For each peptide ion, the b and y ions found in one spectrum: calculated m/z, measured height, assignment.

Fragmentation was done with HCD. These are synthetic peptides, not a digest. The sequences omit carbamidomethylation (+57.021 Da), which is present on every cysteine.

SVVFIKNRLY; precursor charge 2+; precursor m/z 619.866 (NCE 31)
-----
182.081  2% y1
187.108  84% b2
286.176  74% b3
295.165  3% y2
347.206  6% y5++
403.748  14% y6++
433.245  27% b4
451.266  6% y3
472.787  24% b8++
477.282  69% y7++
526.816  100% y8++
529.329  14% b9++
546.329  3% b5
565.309  38% y4
576.350  6% y9++
693.404  88% y5
806.488  65% y6
953.557  94% y7
1052.625  45% y8
-----

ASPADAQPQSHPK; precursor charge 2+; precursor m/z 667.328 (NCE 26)
-----
159.076  2% b2
244.166  6% y2
327.166  2% b4
513.230  3% b6
588.294  100% y11++
631.810  6% y12++
641.289  6% b7
693.368  26% y6
821.426  4% y7
892.464  7% y8
1007.490  8% y9
1078.528  4% y10
1090.491  3% b11
1175.580  4% y11
-----

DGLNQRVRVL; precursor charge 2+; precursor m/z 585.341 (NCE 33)
-----
132.102  4% y1
173.056  1% b2
231.170  3% y2
286.140  2% b3
385.753  2% y6++
387.271  4% y3
400.183  1% b4
442.775  1% y7++
470.260  12% b8++
486.340  5% y4
519.794  4% b9++
527.828  100% y9++
684.342  2% b6
-----

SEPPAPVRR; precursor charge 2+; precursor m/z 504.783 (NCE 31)
-----
175.119  6% y1
217.082  4% b2
348.219  7% y6++
396.746  100% y7++
527.341  3% y4
598.378  1% y5
695.431  8% y6
792.484  4% y7
-----

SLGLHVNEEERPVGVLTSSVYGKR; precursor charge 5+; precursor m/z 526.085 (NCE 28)
-----
175.119  10% y1
201.123  67% b2
262.153  19% y4++
311.687  10% y5++
355.203  14% y6++
360.235  33% y3
398.719  29% y7++
449.243  33% y8++
505.785  14% y9++
523.299  100% y4
549.977  33% y15+++
592.992  67% y16+++
622.367  24% y5
636.006  19% y17+++
674.020  29% y18+++
681.891  5% y13++
707.043  33% y19+++
709.399  14% y6
752.729  14% y20+++
759.389  14% b14++
796.431  38% y7
808.923  19% b15++
809.431  19% y22+++
824.462  10% y15++
850.442  10% b8
897.479  24% y8
-----

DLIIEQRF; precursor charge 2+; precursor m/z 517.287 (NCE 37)
-----
166.086  3% y1
229.118  60% b2
322.187  5% y2
342.202  10% b3
450.246  50% y3
579.289  60% y4
692.373  100% y5
805.457  36% y6
-----

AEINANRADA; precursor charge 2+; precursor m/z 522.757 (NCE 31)
-----
201.087  62% b2
205.082  5% y2
314.171  5% b3
366.175  1% y7++
422.717  5% y8++
428.214  2% b4
432.220  4% y4
499.251  2% b5
546.263  23% y5
617.300  41% y6
731.343  100% y7
769.395  3% b7
840.432  2% b8
844.427  51% y8
955.459  3% b9
973.470  2% y9
-----

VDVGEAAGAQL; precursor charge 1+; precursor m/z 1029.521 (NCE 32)
-----
132.102  6% y1
215.103  72% b2
260.160  83% y2
314.171  53% b3
331.198  21% y3
371.193  70% b4
388.219  15% y4
459.256  49% y5
500.235  72% b5
530.293  40% y6
571.272  100% b6
642.309  68% b7
699.331  87% b8
770.368  60% b9
815.426  9% y9
898.427  15% b10
-----

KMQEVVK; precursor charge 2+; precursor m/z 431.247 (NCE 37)
-----
147.113  100% y1
246.181  30% y2
260.143  6% b2
345.250  17% y3
388.201  6% b3
474.292  9% y4
517.244  20% b4
602.351  13% y5
616.312  13% b5
733.391  35% y6
-----

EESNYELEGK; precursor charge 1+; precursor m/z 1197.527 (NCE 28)
-----
147.113  3% y1
204.134  24% y2
259.092  12% b2
333.177  39% y3
346.124  4% b3
446.261  100% y4
460.167  16% b4
575.304  63% y5
623.231  49% b5
738.367  38% y6
752.273  47% b6
852.410  16% y7
865.357  32% b7
939.442  53% y8
994.400  25% b8
1068.484  12% y9
-----

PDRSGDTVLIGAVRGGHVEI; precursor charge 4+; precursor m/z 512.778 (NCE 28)
-----
132.102  22% y1
261.145  8% y2
314.638  21% b6++
360.213  3% y3
365.162  41% b7++
369.880  6% y11+++
407.575  10% y12+++
414.696  34% b8++
469.264  7% y9++
471.238  16% b9++
474.281  2% y14+++
497.775  73% y10++
527.780  3% b10++
554.317  94% y11++
563.632  31% b17+++
596.655  2% b18+++
610.859  100% y12++
628.269  13% b6
639.669  8% b19+++
651.017  11% y19+++
660.393  10% y13++
710.917  3% y14++
729.316  51% b7
776.416  12% b16++
828.385  37% b8
844.945  13% b17++
941.469  14% b9
994.543  9% y10
-----

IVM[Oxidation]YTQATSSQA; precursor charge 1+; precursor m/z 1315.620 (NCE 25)
-----
305.146  4% y3
360.195  35% b3
493.225  14% y5
523.258  21% b4
564.262  10% y6
624.306  33% b5
692.321  30% y7
752.365  49% b6
793.369  26% y8
823.402  100% b7
924.450  49% b8
956.432  10% y9
1011.482  13% b9
1098.514  8% b10
1103.467  9% y10
1226.572  12% b11
-----

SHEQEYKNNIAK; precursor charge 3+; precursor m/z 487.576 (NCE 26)
-----
147.113  44% y1
218.150  28% y2
225.098  81% b2
331.234  3% y3
344.211  8% y6++
354.141  19% b3
425.743  72% y7++
445.277  8% y4
508.725  3% b8++
554.293  14% y9++
559.320  47% y5
565.747  44% b9++
611.242  61% b5
618.815  100% y10++
622.289  17% b10++
657.807  17% b11++
774.305  25% b6
850.478  6% y7
902.400  6% b7
979.521  3% y8
-----

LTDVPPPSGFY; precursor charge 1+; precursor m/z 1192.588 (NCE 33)
-----
330.166  5% b3
526.287  2% b5
570.256  15% y5
623.340  1% b6
667.309  85% y6
764.361  100% y7
-----